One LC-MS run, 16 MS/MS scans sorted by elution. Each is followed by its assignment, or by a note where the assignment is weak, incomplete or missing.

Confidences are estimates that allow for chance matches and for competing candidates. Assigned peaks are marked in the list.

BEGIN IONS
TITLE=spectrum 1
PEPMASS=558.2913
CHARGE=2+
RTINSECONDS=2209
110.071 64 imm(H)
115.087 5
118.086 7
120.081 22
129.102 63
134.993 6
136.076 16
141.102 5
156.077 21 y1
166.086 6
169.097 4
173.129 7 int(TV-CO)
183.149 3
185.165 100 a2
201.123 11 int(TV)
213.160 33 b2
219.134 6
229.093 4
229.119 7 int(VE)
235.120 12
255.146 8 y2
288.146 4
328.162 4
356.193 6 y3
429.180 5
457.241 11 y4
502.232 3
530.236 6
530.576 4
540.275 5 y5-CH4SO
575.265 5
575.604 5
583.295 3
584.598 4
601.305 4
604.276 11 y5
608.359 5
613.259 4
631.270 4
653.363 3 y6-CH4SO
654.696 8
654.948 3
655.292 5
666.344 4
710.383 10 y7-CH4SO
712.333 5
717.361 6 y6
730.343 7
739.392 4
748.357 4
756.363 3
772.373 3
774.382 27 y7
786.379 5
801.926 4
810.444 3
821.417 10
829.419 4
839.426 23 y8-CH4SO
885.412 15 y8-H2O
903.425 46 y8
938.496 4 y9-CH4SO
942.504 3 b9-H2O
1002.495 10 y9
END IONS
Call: IVEGLM[Oxidation]TTVH
Confidence: 99%
Next best: none
Chemical formula: C48H82N12O16S | Matched intensity: 60% | Residues whose order the peaks leave open: none

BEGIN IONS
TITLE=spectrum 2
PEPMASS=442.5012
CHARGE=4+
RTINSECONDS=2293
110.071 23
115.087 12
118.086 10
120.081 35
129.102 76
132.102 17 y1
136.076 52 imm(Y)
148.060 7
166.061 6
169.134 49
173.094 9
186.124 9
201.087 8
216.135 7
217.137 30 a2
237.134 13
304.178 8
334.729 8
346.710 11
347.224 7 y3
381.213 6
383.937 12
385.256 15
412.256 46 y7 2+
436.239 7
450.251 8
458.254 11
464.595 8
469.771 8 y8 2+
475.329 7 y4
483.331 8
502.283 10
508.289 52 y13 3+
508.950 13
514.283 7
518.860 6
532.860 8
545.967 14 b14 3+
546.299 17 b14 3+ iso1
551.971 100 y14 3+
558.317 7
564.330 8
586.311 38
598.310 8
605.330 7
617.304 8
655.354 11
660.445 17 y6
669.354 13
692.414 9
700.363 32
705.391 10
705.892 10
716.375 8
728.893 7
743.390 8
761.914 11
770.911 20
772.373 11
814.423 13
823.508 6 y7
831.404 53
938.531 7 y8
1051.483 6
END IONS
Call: LMERLSVDYGKKSKL
Confidence: 99%
Next best: none
Chemical formula: C78H135N21O23S | Matched intensity: 35% | Residues whose order the peaks leave open: E3-V7, G10-K11, S13-K14

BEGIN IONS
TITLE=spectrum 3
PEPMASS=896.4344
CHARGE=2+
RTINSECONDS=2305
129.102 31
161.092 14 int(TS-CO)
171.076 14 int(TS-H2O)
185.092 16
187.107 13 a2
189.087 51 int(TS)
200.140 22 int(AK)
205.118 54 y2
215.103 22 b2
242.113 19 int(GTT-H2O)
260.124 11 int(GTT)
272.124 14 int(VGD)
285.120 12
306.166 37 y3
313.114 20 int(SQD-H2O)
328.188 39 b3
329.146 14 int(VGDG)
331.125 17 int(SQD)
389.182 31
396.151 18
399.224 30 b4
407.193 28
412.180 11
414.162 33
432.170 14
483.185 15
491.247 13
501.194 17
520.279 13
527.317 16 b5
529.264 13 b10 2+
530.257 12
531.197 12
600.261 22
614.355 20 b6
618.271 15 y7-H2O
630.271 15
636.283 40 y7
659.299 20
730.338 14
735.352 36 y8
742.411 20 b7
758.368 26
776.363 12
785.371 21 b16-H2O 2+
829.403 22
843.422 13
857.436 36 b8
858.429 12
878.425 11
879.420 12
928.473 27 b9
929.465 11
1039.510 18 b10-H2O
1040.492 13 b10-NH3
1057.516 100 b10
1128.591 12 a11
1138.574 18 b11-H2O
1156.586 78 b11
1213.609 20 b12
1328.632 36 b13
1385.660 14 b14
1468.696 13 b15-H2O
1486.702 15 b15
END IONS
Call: VDIAKSQDAEVGDGTTSV
Confidence: 99%
Next best: none
Chemical formula: C73H122N20O32 | Matched intensity: 68% | Residues whose order the peaks leave open: V1-D2, S17-V18

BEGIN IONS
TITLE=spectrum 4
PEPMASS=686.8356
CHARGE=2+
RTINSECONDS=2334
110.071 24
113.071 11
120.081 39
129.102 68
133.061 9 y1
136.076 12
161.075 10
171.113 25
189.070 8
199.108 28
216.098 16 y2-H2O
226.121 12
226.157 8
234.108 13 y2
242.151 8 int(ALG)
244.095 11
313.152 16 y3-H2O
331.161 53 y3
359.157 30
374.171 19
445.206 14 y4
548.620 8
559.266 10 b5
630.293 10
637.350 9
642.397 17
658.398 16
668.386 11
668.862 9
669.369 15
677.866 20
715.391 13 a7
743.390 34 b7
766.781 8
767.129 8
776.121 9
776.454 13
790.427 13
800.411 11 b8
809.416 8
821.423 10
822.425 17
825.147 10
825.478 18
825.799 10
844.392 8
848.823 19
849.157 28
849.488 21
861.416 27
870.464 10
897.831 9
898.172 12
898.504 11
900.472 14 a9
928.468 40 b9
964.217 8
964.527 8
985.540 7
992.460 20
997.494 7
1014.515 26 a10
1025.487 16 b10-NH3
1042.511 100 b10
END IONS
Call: GDVMRALGQNPTN
Confidence: 99%
Next best: none
Chemical formula: C55H93N19O20S | Matched intensity: 35% | Residues whose order the peaks leave open: G1-R5, A6-L7

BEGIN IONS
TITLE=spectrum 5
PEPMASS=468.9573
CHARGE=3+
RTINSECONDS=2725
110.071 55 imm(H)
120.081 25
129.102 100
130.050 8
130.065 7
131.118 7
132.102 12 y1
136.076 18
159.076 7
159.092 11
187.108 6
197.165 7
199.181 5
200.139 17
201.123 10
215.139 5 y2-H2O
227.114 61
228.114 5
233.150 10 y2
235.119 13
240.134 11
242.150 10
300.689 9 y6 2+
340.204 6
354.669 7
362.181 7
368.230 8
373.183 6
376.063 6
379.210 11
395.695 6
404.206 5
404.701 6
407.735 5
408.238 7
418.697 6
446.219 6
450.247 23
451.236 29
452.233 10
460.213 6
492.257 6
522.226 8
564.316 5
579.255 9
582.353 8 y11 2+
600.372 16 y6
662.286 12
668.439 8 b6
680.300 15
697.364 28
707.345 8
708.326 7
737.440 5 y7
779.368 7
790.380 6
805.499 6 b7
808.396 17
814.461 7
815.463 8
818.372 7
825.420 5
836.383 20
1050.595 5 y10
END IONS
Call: KLLDVVHPAAKTL
Confidence: 99%
Next best: none
Chemical formula: C65H113N17O17 | Matched intensity: 17% | Residues whose order the peaks leave open: K1-L2, D4-V6, P8-K11

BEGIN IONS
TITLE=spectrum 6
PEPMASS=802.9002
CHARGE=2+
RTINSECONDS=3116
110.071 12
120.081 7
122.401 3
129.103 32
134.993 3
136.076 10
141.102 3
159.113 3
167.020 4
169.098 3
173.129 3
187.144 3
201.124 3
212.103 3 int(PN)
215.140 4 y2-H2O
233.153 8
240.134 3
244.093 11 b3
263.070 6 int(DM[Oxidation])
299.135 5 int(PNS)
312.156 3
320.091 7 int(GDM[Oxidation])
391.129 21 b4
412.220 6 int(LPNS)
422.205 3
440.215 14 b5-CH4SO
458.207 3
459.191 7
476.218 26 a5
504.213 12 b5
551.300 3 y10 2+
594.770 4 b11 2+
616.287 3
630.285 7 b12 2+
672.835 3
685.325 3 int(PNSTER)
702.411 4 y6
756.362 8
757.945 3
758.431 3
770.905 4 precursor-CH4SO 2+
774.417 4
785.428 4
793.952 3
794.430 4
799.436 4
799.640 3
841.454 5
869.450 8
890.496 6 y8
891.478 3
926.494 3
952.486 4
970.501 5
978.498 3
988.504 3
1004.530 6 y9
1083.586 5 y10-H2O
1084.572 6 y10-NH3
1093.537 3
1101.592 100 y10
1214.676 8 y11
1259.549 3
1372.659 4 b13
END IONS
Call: AGDM[Oxidation]LPNSTERAITI
Confidence: 99%
Next best: none
Chemical formula: C66H113N19O25S | Matched intensity: 58% | Residues whose order the peaks leave open: A1-D3, S8-T9, E10-R11, T14-I15

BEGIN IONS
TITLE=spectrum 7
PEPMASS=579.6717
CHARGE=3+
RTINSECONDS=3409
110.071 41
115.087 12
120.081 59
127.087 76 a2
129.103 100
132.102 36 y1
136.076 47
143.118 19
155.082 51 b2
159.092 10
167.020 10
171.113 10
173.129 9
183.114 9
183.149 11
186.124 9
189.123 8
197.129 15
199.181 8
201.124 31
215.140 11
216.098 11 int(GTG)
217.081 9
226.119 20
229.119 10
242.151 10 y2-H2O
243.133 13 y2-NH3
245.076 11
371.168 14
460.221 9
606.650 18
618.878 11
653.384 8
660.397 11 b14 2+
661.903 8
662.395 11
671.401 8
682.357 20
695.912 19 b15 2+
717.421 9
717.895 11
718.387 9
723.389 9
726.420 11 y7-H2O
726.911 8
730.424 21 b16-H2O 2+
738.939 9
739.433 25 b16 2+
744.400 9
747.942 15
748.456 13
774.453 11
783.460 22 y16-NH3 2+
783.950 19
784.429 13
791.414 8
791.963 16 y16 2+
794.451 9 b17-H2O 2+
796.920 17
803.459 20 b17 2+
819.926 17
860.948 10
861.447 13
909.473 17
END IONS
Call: GPPGTGKTLLARAVASQL
Confidence: 90%
Next best: none
Chemical formula: C76H133N23O23 | Matched intensity: 31% | Residues whose order the peaks leave open: G1-P2, P3-V14

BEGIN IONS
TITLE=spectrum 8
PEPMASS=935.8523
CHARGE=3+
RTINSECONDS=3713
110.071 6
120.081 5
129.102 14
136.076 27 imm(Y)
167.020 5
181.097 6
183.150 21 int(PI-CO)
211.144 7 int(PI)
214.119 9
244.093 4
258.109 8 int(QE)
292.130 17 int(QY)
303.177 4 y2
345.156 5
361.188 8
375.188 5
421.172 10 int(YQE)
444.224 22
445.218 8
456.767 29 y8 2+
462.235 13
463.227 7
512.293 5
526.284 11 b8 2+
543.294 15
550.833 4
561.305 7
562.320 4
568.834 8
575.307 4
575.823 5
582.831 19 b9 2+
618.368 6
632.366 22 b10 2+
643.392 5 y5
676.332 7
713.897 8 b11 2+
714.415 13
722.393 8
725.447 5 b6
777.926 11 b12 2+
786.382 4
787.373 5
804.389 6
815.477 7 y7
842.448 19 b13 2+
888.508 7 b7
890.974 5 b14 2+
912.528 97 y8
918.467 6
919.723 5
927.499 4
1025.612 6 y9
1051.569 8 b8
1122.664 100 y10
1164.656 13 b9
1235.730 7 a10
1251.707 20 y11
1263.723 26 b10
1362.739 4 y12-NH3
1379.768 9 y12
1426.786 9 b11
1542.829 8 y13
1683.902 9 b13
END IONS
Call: RKLAQQYYLVYQEPIPTAQLVQR
Confidence: 99%
Next best: none
Chemical formula: C129H205N35O35 | Matched intensity: 71% | Residues whose order the peaks leave open: R1-Q6, T17-A18, Q19-V21, Q22-R23

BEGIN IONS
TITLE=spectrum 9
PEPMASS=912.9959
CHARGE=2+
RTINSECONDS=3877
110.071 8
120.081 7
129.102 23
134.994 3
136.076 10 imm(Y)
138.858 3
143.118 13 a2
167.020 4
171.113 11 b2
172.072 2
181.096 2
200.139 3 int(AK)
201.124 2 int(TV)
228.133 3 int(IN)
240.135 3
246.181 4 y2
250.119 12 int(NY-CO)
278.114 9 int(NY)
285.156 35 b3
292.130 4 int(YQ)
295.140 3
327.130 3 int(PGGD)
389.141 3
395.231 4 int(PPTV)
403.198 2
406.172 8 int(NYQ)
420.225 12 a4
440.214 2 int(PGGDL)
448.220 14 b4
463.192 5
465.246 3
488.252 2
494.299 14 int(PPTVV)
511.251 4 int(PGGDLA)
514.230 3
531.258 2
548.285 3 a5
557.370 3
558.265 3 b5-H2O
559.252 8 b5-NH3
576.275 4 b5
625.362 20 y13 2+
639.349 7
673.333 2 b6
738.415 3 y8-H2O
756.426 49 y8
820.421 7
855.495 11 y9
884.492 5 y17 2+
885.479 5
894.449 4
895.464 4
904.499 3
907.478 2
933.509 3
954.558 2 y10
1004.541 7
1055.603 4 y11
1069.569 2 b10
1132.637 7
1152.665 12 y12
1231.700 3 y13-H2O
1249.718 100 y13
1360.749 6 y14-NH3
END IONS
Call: GINYQPPTVVPGGDLAKV
Confidence: 99%
Next best: none
Chemical formula: C83H133N21O25 | Matched intensity: 75% | Residues whose order the peaks leave open: P11-A16, K17-V18

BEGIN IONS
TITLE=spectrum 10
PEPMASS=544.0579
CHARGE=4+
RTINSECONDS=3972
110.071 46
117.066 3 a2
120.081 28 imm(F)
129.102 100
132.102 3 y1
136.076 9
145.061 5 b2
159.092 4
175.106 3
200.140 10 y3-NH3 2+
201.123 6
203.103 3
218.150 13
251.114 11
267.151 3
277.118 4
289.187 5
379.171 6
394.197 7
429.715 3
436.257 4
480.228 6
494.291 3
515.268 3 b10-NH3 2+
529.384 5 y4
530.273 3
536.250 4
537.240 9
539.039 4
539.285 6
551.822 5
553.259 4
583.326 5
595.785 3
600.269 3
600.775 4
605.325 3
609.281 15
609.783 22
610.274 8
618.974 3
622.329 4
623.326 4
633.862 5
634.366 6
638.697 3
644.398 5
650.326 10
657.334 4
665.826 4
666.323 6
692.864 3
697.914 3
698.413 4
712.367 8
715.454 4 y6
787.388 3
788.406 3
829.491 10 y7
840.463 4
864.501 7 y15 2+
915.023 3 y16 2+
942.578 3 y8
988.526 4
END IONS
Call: SGVTTSLRFPGQLNADLRKL
Confidence: 90%
Next best: none
Chemical formula: C95H161N29O29 | Matched intensity: 17% | Residues whose order the peaks leave open: S1-G2, V3-T4, S6-Q12, A15-D16, L17-K19

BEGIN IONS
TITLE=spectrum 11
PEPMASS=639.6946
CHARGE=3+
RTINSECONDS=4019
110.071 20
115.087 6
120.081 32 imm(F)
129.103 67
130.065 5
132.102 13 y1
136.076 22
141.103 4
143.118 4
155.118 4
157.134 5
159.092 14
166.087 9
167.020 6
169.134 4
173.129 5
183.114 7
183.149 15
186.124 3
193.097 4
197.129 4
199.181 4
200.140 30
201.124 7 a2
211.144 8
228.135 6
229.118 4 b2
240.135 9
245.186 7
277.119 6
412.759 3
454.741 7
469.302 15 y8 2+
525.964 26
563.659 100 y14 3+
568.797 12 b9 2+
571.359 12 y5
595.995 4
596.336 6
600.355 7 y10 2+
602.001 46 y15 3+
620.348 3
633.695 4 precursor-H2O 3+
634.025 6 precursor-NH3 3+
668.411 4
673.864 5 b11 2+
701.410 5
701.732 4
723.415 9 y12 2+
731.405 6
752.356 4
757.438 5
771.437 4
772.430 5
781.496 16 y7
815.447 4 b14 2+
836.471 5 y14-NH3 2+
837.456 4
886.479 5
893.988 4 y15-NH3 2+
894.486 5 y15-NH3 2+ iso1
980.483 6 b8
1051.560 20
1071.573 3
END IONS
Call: LDSRFVFDRPLPVSRL
Confidence: 99%
Next best: none
Chemical formula: C88H141N25O23 | Matched intensity: 44% | Residues whose order the peaks leave open: S3-R4, F5-V6, F7-D8, P10-L11, P12-S14

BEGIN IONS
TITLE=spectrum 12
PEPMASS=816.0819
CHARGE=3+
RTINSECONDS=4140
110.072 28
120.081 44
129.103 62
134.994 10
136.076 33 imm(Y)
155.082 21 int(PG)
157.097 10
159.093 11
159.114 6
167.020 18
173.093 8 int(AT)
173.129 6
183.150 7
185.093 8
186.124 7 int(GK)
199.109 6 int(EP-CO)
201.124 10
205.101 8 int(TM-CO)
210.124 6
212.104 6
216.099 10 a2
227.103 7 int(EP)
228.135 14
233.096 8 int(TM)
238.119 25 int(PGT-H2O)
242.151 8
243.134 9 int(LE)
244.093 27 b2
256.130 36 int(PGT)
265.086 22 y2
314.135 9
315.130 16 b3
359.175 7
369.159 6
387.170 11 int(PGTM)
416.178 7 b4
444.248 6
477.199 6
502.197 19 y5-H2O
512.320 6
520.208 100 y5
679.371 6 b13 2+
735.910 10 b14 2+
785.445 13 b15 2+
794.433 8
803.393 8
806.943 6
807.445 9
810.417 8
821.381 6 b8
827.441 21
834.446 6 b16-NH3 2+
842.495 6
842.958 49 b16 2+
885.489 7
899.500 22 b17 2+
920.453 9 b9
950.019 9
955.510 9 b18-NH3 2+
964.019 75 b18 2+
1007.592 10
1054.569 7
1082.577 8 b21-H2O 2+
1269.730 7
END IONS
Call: NEATGGKYVPRAILVDLEPGTMD
Confidence: 99%
Next best: none
Chemical formula: C106H172N28O36S | Matched intensity: 60% | Residues whose order the peaks leave open: N1-E2, G5-Y8, P10-I13, P19-T21, M22-D23

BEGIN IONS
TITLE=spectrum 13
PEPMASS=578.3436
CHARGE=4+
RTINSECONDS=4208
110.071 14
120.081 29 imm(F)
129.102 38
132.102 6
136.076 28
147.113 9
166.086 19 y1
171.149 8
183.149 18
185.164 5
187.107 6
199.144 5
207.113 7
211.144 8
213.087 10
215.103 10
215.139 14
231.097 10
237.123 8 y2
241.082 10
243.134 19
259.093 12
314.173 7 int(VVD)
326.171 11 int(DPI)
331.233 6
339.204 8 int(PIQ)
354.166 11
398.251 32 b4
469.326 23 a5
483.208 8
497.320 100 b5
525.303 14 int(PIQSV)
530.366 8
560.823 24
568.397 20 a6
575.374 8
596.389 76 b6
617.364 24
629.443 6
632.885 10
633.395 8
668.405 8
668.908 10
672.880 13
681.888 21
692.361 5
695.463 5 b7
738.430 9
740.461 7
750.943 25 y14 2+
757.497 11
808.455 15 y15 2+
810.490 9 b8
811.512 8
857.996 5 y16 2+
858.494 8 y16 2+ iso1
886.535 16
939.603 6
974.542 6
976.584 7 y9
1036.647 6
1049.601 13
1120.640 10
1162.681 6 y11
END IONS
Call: RAVAVVVDPIQSVKGKVVIDAF
Confidence: 90%
Next best: none
Chemical formula: C106H180N28O29 | Matched intensity: 46% | Residues whose order the peaks leave open: R1-A4, P9-Q11, S12-V13, K14-D20
Apparently also in the isolation window: EEIELAYEQVAKALK/3 at m/z 578.65, with y1 = 147.113, b2 = 259.093, y3 = 331.233, y5 = 530.366, y7 = 757.497, y8 = 886.535, y9 = 1049.601, y10 = 1120.640

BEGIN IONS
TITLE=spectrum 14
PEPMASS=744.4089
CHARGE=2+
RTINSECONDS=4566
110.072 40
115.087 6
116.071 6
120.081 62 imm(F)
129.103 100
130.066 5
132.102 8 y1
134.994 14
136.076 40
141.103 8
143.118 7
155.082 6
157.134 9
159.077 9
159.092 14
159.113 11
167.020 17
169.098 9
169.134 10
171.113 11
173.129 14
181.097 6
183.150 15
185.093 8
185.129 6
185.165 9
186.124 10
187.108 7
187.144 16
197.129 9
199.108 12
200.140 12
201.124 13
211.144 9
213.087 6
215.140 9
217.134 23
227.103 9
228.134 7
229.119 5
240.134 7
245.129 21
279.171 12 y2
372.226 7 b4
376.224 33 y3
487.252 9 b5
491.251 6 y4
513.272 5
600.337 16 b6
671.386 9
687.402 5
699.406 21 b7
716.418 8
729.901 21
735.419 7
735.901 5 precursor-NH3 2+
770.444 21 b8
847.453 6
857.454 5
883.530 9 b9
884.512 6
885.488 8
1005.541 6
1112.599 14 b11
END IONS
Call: SGKVDIVAINDPFI
Confidence: 99%
Next best: none
Chemical formula: C68H110N16O21 | Matched intensity: 26% | Residues whose order the peaks leave open: S1-V4

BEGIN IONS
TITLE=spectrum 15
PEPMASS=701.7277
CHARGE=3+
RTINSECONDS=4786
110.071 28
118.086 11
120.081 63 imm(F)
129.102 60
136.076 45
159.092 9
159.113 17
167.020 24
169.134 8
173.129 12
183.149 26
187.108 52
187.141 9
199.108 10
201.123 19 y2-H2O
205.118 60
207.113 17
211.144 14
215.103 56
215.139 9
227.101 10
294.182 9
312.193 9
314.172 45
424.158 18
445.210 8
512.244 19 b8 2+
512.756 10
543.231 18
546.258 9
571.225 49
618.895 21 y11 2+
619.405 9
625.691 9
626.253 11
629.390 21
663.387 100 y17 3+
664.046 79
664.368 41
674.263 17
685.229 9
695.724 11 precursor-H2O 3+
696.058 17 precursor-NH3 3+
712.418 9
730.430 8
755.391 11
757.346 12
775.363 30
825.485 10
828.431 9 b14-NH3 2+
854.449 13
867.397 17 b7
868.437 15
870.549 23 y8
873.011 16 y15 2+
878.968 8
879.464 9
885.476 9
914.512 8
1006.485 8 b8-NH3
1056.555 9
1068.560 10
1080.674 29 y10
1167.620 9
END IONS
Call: DSRFVFDRPLPVSRLVSL
Confidence: 60%
Next best: none

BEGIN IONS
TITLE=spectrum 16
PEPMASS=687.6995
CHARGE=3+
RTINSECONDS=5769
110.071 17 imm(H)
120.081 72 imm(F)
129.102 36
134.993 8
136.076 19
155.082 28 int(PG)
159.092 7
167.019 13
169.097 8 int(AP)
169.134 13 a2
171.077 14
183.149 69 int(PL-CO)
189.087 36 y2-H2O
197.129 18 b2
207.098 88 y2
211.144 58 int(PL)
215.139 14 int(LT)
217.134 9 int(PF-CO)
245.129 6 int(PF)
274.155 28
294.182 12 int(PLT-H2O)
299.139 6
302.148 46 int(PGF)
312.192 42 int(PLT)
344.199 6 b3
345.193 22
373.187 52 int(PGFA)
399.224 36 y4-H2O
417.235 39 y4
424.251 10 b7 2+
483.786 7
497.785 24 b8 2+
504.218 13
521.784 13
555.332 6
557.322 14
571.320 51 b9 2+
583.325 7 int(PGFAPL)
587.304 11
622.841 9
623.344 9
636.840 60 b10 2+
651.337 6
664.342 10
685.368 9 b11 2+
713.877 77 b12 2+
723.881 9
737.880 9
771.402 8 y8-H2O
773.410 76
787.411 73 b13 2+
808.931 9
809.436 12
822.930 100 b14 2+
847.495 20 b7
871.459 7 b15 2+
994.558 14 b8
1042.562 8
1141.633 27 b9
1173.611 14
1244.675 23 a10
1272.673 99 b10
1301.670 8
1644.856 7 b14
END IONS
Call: VPFPRLHFFMPGFAPLTS
Confidence: 99%
Next best: none
Chemical formula: C102H145N23O21S | Matched intensity: 76% | Residues whose order the peaks leave open: V1-P2, P4-H7, T17-S18

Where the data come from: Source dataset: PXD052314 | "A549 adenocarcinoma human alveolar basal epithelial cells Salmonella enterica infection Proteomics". The study covers Escherichia coli and Homo sapiens. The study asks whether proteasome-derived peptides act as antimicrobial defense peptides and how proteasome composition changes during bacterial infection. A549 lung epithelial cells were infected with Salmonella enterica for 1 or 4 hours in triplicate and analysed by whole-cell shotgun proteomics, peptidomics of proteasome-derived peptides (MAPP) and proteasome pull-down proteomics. Experimental condition: strain: A549; material: cells. Protease digestion: not performed. Measured on Orbitrap Exploris 480 (HCD).